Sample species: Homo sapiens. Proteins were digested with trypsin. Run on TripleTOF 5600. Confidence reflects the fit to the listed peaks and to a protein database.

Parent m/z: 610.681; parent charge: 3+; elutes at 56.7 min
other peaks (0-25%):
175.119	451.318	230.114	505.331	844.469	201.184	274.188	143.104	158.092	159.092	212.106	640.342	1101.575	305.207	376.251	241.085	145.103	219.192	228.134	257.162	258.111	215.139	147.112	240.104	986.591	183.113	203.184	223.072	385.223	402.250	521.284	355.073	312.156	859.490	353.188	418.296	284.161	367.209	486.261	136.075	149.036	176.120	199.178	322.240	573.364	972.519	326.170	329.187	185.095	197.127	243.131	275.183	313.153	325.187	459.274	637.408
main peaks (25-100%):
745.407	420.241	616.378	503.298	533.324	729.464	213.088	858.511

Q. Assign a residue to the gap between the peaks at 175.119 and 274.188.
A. Delta = 99.069; match: valine (V) (residue mass 99.068).

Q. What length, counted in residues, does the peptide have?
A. Its length is 13 residues.

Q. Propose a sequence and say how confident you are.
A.
1. [+304.2054]-DLPDVQELITQVR, probability 0.99

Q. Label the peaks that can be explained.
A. 175.119 = y(1) | 274.188 = y(2) | 402.250 = y(3) | 503.298 = y(4) | 616.378 = y(5) | 729.464 = y(6) | 858.511 = y(7) | 420.241 = b(1) | 533.324 = b(2) | 745.407 = b(4) | 844.469 = b(5) | 972.519 = b(6) | 1101.575 = b(7) | 158.092 = y(1)-NH3 | 257.162 = y(2)-NH3 | 385.223 = y(3)-NH3 | 486.261 = y(4)-NH3 | 505.331 = a(2) | 185.095 = PD-CO internal | 197.127 = IT-H2O internal | 213.088 = PD internal | 215.139 = IT internal | 228.134 = VQ internal | 230.114 = TQ internal | 258.111 = QE internal | 312.156 = PDV internal | 326.170 = LPD internal

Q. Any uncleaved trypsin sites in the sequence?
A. Missed cleavages: none.

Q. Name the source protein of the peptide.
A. Signal recognition particle subunit SRP68 (SRP68, Q9UHB9), residues 509 to 521.